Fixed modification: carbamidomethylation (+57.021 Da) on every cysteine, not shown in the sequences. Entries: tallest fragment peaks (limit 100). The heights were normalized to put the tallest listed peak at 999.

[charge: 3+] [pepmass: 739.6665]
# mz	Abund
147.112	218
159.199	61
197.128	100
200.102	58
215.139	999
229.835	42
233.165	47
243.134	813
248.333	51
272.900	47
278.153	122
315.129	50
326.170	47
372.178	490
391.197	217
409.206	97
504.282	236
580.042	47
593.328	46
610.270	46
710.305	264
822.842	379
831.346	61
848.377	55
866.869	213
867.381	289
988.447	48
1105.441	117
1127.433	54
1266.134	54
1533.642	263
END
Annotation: 147.112 = y_1+ | 278.153 = y_2+ | 710.305 = y_6+ | 1105.441 = y_9+ | 1533.642 = y_13+ | 831.346 = y_14++ | 866.869 = y_15++ | 243.134 = b_2+ | 372.178 = b_3+ | 848.377 = b_15++ | 822.842 = y_14-NH3++ | 215.139 = a_2+ | 200.102 = internal-AQ | 315.129 = internal-AQD
Suggested sequence: LEEIAQDAELEEHSTDEMK - very high
Formula: C91H145N23O39S; Share of listed intensity explained: 73%; Backbone bonds with an ion: 10 of 18; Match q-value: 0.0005; Protein: Chromodomain-helicase-DNA-binding protein 1 (chd-1, O17909); Protein positions: 1047-1065; Organism: Caenorhabditis elegans; Precursor neutral mass: 2215.978 Da

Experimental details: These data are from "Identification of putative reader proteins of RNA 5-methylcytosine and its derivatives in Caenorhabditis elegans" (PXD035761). Material from Caenorhabditis elegans was analysed. Conditions of this sample: material: whole worm lysate, RNA bait pulldown; time: gravid adult; medium: NGM plates with E. coli HB101. The digesting enzyme was trypsin. The spectra were recorded on Q Exactive. Peaks come from MaxQuant's processed lists, in which most multiply charged fragments are given as 1+.